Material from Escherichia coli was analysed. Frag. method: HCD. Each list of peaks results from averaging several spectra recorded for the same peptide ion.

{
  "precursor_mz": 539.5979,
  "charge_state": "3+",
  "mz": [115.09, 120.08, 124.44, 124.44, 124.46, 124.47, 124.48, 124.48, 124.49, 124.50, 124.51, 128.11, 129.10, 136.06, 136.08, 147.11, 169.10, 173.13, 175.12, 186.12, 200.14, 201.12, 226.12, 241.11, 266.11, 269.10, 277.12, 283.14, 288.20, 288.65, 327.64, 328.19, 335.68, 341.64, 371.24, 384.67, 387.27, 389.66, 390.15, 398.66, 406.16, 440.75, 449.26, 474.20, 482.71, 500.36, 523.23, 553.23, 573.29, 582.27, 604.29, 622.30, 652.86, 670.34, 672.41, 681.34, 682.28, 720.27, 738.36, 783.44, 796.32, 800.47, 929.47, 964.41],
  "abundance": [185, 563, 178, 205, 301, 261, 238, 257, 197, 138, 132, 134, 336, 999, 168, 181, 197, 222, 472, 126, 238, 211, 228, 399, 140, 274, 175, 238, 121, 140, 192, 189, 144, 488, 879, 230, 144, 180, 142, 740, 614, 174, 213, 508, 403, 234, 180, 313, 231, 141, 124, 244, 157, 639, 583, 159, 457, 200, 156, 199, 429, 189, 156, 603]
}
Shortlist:
* S(ph)TTHNVPQGDLVLR - 35%
* STT(ph)HNVPQGDLVLR - 30%
* ST(ph)THNVPQGDLVLR - 30%
Taxon: Escherichia coli
Fragment matches (first sequence):
* 175.12 = y1+
* 288.20 = y2+
* 387.27 = y3+
* 440.75 = y8-NH3++
* 449.26 = y8++
* 500.36 = y4+
* 523.23 = b5-H3PO4+
* 622.30 = b6-H3PO4+
* 672.41 = y6+
* 720.27 = b6+
* 783.44 = y7-NH3+
* 800.47 = y7+